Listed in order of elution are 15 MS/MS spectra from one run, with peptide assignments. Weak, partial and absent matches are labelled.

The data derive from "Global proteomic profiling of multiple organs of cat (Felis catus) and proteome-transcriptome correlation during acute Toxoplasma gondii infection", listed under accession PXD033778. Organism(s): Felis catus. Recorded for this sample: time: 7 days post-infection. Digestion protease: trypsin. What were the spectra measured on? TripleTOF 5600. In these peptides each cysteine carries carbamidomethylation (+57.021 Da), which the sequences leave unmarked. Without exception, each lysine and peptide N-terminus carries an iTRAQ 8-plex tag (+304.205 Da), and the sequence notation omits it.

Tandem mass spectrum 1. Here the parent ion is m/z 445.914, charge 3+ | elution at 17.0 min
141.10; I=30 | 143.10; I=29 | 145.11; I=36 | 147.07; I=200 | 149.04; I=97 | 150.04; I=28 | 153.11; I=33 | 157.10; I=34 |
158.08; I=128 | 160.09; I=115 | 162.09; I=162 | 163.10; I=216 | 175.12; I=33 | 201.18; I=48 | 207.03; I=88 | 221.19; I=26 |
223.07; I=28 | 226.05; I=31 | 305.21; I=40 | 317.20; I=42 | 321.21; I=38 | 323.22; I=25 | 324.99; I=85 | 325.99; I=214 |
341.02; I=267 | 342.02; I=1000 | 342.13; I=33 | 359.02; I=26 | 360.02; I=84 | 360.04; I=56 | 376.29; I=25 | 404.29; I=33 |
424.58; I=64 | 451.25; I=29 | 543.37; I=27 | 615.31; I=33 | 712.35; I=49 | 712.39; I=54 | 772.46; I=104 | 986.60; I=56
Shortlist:
#1 VRPDEIM[Oxidation]R: good, 90%
Calculated mass: 1334.7283 Da; Intensity explained: 10%; Protein match: HMG box domain-containing protein (UBTF, A0ABI7WNL0)
Marked peaks: 175.12 = y1; 305.21 = intact tag; 376.29 = a1; 404.29 = b1; 424.58 = precursor-CH4SO(3+); 451.25 = b5(2+); 615.31 = y5-CH4SO; 772.46 = b4

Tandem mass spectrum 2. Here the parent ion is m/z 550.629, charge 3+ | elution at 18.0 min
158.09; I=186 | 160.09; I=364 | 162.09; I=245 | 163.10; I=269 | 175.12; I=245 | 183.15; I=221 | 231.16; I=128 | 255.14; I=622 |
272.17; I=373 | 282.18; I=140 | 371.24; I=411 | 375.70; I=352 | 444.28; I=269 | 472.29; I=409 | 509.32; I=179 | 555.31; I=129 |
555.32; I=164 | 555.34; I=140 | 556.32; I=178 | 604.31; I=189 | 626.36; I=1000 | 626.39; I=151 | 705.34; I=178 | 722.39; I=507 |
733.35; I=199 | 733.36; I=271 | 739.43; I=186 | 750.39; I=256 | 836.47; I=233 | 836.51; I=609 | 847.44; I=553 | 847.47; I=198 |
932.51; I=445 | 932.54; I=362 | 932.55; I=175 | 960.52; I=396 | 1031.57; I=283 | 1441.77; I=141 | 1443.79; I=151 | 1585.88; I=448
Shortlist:
#1 RCEPIAM[Oxidation]TVPR: firm, 99%
Calculated mass: 1648.8696 Da; Intensity explained: 54%; Protein match: Coronin (CORO1A, A0ABI7ZW73)
Marked peaks: 158.09 = y1-NH3; 175.12 = y1; 231.16 = b1(2+); 255.14 = y2-NH3; 272.17 = y2; 282.18 = int. PIA; 371.24 = y3; 375.70 = b3(2+); 472.29 = y4; 555.32 = y5-CH4SO; 604.31 = b2-NH3; 626.36 = y6-CH4SO; 722.39 = a3; 733.36 = b3-NH3; 750.39 = b3; 847.44 = b4; 960.52 = b5; 1031.57 = b6

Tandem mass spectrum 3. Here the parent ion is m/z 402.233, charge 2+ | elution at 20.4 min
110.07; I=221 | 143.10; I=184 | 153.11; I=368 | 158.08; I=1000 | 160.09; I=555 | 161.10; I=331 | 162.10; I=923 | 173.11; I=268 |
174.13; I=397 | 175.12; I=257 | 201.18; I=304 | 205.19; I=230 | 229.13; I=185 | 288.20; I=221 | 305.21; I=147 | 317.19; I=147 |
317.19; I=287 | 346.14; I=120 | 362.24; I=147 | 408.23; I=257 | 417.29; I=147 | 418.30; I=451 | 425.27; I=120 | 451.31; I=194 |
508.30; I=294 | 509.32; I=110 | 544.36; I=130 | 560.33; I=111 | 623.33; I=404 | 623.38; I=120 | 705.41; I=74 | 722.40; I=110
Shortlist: unidentified

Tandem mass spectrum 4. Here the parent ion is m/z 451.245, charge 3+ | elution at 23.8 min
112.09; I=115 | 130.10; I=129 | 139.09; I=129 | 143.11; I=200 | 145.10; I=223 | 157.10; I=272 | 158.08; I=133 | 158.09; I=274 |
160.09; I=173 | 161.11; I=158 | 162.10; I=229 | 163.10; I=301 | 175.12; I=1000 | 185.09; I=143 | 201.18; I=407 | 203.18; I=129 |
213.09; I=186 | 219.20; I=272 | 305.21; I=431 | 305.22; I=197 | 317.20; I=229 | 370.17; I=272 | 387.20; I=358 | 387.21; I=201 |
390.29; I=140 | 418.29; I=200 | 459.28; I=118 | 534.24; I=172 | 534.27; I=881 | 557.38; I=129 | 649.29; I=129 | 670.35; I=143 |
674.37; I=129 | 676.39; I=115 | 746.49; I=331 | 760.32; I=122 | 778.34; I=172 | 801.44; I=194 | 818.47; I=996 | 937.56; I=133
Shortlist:
#1 IREDFPDR: firm, 99%
Calculated mass: 1350.7199 Da; Intensity explained: 46%; Protein match: Tubulin beta chain (TUBB1, B5LX42)
Marked peaks: 158.09 = y1-NH3; 175.12 = y1; 305.22 = intact tag; 370.17 = y3-NH3; 387.20 = y3; 534.27 = y4; 557.38 = b2-NH3; 649.29 = y5; 760.32 = y6-H2O; 778.34 = y6; 801.44 = b4-NH3; 818.47 = b4

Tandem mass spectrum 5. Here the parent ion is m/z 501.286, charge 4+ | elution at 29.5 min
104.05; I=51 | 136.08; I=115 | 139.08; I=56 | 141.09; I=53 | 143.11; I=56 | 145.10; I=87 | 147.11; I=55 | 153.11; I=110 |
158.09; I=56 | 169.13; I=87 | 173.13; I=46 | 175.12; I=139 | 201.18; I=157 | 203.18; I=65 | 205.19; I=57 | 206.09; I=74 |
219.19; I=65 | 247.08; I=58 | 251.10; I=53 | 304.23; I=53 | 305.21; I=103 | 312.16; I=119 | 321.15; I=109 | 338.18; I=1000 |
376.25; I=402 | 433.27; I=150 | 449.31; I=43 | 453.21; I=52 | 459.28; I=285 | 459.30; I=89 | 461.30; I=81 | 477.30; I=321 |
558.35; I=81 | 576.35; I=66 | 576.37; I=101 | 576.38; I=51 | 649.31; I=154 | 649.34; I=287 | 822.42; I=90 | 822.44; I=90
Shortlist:
#1 ATVMDVKPVDYR: firm, 99%
Calculated mass: 2001.1179 Da; Intensity explained: 66%; Protein match: Replication protein A subunit (RPA1, A0ABI8AJ31)
Marked peaks: 104.05 = immonium M; 136.08 = immonium Y; 158.09 = y1-NH3; 175.12 = y1; 247.08 = int. MD; 305.21 = intact tag; 312.16 = int. PVD; 321.15 = y2-NH3; 338.18 = y2; 376.25 = b1; 449.31 = a2; 453.21 = y3; 459.28 = b2-H2O; 477.30 = b2; 558.35 = b3-H2O; 576.37 = b3; 649.34 = y5; 822.44 = b5

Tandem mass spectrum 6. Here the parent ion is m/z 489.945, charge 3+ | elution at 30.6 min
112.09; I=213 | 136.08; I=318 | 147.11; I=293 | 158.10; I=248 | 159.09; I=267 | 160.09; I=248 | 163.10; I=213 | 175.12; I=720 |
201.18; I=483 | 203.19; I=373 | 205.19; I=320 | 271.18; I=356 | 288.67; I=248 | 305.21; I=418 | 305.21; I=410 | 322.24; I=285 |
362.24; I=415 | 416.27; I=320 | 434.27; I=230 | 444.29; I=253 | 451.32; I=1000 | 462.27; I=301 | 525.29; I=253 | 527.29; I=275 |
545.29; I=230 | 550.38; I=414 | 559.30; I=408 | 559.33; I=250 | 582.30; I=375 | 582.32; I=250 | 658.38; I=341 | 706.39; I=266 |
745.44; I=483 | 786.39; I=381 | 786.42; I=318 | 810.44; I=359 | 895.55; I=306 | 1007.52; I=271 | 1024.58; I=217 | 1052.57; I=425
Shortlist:
#1 RDFSLEQLR: firm, 99%
Calculated mass: 1466.8148 Da; Intensity explained: 37%; Protein match: Cytochrome b5 heme-binding domain-containing protein (PGRMC2, A0ABI7XCH6)
Marked peaks: 112.09 = immonium R-NH3; 175.12 = y1; 271.18 = y2-NH3; 288.67 = b2(2+); 305.21 = intact tag; 416.27 = y3; 462.27 = b5(2+); 527.29 = y4-H2O; 545.29 = y4; 582.30 = b7-NH3(2+); 658.38 = y5; 706.39 = b3-NH3; 810.44 = b4; 1007.52 = y8; 1052.57 = b6

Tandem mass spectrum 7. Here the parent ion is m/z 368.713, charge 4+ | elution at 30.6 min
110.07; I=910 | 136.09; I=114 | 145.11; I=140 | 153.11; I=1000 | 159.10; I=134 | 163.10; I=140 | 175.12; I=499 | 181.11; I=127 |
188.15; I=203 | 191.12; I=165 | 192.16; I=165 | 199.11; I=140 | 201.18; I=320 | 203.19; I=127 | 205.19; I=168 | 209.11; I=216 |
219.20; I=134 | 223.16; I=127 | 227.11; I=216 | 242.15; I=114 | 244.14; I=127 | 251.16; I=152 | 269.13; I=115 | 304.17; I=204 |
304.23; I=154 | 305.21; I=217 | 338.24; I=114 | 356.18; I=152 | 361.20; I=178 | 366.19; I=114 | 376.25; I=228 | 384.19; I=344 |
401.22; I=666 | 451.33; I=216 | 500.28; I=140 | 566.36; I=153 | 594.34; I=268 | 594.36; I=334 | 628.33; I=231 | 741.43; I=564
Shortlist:
#1 AFAHLQVPER: firm, 99%
Calculated mass: 1470.8250 Da; Intensity explained: 49%; Protein match: Heparan sulfate proteoglycan 2 (HSPG2, A0ABI8AJX6)
Marked peaks: 110.07 = immonium H; 175.12 = y1; 209.11 = int. AH; 242.15 = int. LQ; 304.17 = y2; 305.21 = intact tag; 376.25 = b1; 384.19 = y3-NH3; 401.22 = y3; 500.28 = y4; 566.36 = a3; 594.36 = b3; 628.33 = y5; 741.43 = y6

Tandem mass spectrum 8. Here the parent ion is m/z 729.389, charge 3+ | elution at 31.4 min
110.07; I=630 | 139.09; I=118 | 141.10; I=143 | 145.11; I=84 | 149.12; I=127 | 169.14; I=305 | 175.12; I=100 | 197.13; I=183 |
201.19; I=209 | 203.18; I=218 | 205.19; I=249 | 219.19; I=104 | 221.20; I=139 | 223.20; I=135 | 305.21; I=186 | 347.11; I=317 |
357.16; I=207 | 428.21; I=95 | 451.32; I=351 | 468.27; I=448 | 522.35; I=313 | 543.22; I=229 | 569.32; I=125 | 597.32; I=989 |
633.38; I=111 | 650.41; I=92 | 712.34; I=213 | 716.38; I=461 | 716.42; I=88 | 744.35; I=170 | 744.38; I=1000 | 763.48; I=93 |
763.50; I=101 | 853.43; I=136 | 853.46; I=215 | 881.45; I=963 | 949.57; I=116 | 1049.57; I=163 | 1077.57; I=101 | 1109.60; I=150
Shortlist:
#1 YEFHPVCADLQAK: firm, 99%
Calculated mass: 2185.1451 Da; Intensity explained: 67%; Protein match: Coiled-coil-helix-coiled-coil-helix domain containing 3 (CHCHD3, A0ABI7WKS1)
Marked peaks: 110.07 = immonium H; 451.32 = y1; 468.27 = b1; 522.35 = y2; 543.22 = int. PVCAD; 569.32 = a2; 597.32 = b2; 633.38 = y3-NH3; 650.41 = y3; 712.34 = b9(2+); 716.38 = a3; 744.38 = b3; 763.50 = y4; 853.46 = a4; 881.45 = b4; 949.57 = y6; 1049.57 = a6; 1077.57 = b6; 1109.60 = y7

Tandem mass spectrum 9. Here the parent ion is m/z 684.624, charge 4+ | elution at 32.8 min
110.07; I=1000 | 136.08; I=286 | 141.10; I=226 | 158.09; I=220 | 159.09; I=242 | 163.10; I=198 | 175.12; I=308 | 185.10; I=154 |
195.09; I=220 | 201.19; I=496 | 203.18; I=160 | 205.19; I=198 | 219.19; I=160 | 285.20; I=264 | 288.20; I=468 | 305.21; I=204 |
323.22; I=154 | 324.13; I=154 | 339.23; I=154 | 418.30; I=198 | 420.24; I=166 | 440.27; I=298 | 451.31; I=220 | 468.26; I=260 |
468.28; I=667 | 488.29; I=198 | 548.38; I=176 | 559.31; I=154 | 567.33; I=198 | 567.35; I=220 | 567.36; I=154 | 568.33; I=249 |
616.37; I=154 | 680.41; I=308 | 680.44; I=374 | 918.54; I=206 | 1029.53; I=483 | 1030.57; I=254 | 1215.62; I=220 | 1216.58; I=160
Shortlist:
#1 YVIHTVGPIVHGEPSASQAAELR: good, 90%
Calculated mass: 2734.4709 Da; Intensity explained: 45%; Protein match: Macro domain-containing protein (MACROD1, A0ABI8AKX7)
Marked peaks: 110.07 = immonium H; 136.08 = immonium Y; 158.09 = y1-NH3; 175.12 = y1; 288.20 = y2; 324.13 = int. HGE; 440.27 = a1; 468.28 = b1; 488.29 = y4; 567.35 = b2; 918.54 = b5; 1029.53 = y10; 1215.62 = y12

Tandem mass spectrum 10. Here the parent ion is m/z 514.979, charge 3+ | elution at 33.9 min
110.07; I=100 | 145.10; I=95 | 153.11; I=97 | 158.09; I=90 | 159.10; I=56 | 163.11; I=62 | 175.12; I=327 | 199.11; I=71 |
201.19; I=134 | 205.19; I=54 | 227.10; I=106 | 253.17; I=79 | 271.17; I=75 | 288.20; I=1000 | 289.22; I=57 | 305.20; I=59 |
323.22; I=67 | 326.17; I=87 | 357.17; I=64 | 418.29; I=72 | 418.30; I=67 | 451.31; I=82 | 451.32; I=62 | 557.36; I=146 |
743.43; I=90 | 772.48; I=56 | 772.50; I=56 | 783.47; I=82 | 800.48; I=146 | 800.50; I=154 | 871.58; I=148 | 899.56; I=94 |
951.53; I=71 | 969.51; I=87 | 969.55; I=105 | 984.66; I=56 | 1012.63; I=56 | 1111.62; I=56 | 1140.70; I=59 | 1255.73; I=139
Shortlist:
#1 LRPEVLQDLR: firm, 99%
Calculated mass: 1541.9196 Da; Intensity explained: 59%; Protein match: Hippocalcin-like protein 1 (HPCAL1, A0ABI7X9A2)
Marked peaks: 158.09 = y1-NH3; 175.12 = y1; 199.11 = int. PE-CO; 227.10 = int. PE; 271.17 = y2-NH3; 288.20 = y2; 326.17 = int. PEV; 418.30 = b1; 772.50 = a4; 783.47 = b4-NH3; 800.50 = b4; 899.56 = b5; 951.53 = y8-H2O; 969.55 = y8; 984.66 = a6; 1012.63 = b6; 1140.70 = b7; 1255.73 = b8

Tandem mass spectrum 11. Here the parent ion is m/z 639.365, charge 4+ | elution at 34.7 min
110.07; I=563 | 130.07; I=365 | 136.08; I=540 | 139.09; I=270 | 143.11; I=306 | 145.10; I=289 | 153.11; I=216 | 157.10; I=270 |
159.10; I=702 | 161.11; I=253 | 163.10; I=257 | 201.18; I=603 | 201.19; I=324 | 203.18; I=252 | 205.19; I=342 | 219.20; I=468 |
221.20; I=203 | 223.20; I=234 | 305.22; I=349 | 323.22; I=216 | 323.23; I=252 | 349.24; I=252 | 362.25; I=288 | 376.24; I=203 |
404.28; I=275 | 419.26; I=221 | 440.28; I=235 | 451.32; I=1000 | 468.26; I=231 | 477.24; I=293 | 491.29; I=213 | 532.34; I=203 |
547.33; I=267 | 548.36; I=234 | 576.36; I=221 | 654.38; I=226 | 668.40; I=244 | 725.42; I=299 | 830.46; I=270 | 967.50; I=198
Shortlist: unknown

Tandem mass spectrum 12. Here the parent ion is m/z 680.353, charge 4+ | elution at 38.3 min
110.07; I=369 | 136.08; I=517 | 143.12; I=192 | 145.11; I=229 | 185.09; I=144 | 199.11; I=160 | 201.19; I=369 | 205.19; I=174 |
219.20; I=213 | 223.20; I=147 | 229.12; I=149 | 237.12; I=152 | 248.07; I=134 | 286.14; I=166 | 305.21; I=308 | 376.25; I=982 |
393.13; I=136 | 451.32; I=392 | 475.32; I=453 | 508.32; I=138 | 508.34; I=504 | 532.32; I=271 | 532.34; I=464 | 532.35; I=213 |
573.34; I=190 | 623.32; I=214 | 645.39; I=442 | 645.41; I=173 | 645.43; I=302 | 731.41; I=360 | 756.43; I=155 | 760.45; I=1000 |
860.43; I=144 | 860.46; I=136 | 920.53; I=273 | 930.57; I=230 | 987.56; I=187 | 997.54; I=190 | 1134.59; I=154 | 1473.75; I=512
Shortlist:
#1 DTPLEHHLYVVSYESAGEIVR: good, 90%
Calculated mass: 2717.3967 Da; Intensity explained: 20%; Protein match: dipeptidyl-peptidase IV (DPP9, A0ABI8AR49)
Marked peaks: 110.07 = immonium H; 136.08 = immonium Y; 305.21 = intact tag; 573.34 = y5; 731.41 = b4; 860.43 = y8; 860.46 = b5; 997.54 = b6; 1134.59 = b7

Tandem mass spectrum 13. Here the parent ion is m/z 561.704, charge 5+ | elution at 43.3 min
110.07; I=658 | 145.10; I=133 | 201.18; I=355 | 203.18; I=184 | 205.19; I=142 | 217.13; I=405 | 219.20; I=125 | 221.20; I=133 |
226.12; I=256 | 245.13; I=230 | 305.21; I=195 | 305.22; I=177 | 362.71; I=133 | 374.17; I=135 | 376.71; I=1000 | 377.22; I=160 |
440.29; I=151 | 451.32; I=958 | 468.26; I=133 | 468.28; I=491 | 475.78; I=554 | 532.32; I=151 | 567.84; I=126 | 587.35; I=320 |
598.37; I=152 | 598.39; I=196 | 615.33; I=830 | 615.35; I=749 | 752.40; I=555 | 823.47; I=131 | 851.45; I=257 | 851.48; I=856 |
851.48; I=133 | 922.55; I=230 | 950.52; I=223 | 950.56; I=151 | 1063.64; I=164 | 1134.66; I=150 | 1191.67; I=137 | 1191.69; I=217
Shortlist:
#1 YFHVVIAGPQDSPFEGGTFK: firm, 99%
Calculated mass: 2803.4795 Da; Intensity explained: 68%; Protein match: Ubiquitin conjugating enzyme E2 N (UBE2N, A0ABI7ZMK5)
Marked peaks: 110.07 = immonium H; 217.13 = int. PF-CO; 245.13 = int. PF; 374.17 = int. PFE; 376.71 = b3(2+); 440.29 = a1; 451.32 = y1; 468.28 = b1; 475.78 = b5(2+); 532.32 = b6(2+); 567.84 = b7(2+); 587.35 = a2; 598.39 = y2; 615.35 = b2; 752.40 = b3; 851.48 = b4; 922.55 = a5; 950.56 = b5; 1063.64 = b6; 1134.66 = b7; 1191.69 = b8

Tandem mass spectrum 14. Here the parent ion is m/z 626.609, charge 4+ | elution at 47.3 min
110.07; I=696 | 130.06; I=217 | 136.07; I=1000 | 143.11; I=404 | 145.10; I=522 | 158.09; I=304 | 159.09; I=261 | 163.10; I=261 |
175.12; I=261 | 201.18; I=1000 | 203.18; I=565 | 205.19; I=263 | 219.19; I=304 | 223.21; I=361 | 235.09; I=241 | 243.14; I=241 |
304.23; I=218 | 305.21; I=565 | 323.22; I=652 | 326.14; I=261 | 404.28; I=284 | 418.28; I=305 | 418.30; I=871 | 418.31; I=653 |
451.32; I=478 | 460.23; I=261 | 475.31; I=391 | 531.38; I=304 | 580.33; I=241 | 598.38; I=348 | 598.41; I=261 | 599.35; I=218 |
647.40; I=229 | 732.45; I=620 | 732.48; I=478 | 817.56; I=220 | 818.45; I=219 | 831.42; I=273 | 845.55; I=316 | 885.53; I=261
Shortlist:
#1 ILGSGIYSSSVLHGMVFK: good, 90%
Calculated mass: 2502.4130 Da; Intensity explained: 34%; Protein match: T-complex protein 1 subunit theta (CCT8, A0ABI7Y1X6)
Marked peaks: 110.07 = immonium H; 136.07 = immonium Y; 305.21 = intact tag; 418.30 = b1; 451.32 = y1; 531.38 = b2; 598.38 = y2; 732.45 = b5; 845.55 = b6; 885.53 = y5

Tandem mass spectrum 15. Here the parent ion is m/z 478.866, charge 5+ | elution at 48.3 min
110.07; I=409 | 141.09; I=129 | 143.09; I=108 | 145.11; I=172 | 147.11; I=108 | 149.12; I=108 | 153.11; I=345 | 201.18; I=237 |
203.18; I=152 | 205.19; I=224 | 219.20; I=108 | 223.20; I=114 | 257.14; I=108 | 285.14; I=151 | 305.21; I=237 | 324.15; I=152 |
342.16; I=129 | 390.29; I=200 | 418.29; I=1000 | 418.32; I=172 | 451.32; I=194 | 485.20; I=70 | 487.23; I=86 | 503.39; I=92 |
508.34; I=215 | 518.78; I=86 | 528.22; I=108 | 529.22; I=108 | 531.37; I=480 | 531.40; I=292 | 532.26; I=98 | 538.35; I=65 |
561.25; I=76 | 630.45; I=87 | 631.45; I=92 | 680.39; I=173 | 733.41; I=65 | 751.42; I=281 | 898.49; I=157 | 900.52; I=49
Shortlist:
#1 LLVFSTDAGFHFAGDGK: good, 90%
Calculated mass: 2389.2892 Da; Intensity explained: 40%; Protein match: Integrin beta-1 (ITGB1, P53713)
Marked peaks: 110.07 = immonium H; 305.21 = intact tag; 418.29 = b1; 451.32 = y1; 503.39 = a2; 508.34 = y2; 630.45 = b3; 680.39 = y4; 733.41 = y5-H2O; 751.42 = y5; 898.49 = y6